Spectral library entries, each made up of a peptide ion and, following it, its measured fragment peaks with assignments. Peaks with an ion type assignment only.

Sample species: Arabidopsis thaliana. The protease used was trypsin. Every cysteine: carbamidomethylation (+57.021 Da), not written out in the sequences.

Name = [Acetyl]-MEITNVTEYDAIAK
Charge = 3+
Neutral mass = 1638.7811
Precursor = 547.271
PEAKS
104.050/85 [immonium M]
174.057/77 [b1]
218.148/80 [y2]
300.157/26 [internal DAI]
303.100/80 [b2]
315.166/32 [internal TNV]
331.237/23 [y3]
350.134/66 [internal YDA]
402.273/74 [y4]
416.192/52 [b3]
517.300/79 [y5]
680.370/80 [y6]
791.407/23 [y7-H2O]
809.411/100 [y7]
910.450/72 [y8]
1123.574/24 [y10]
1224.628/29 [y11]
END
Posterior probability: 0.99

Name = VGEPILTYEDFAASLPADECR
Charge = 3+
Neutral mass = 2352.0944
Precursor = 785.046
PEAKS
157.094/4 [b2]
158.093/4 [y1-NH3]
211.143/8 [internal PI]
265.118/7 [internal TY]
284.121/12 [internal GEP]
286.141/4 [b3]
293.112/7 [internal YE]
316.115/5 [internal ADE]
318.123/5 [y2-NH3]
335.148/21 [y2]
408.138/6 [internal YED]
413.168/10 [internal PADE]
425.272/6 [internal PILT]
446.177/5 [y3-H2O]
464.183/25 [y3]
496.274/8 [b5]
562.186/4 [y4-NH3]
579.218/14 [y4]
581.363/7 [a6]
609.353/9 [b6]
650.264/14 [y5]
692.406/5 [b7-H2O]
710.422/6 [b7]
730.284/12 [y6-NH3]
747.315/100 [y6]
860.403/7 [y7]
947.424/12 [y8]
1018.461/8 [y9]
1117.562/4 [b10]
END
Posterior probability: 0.99

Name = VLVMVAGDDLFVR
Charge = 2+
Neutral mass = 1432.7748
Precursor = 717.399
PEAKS
185.163/50 [a2]
312.225/100 [b3]
359.119/40 [internal AGDD]
534.337/93 [y4]
649.368/53 [y5]
767.424/50 [b8-H2O]
821.408/20 [y7]
892.469/100 [y8]
991.530/100 [y9]
1122.579/60 [y10]
END
Posterior probability: 0.99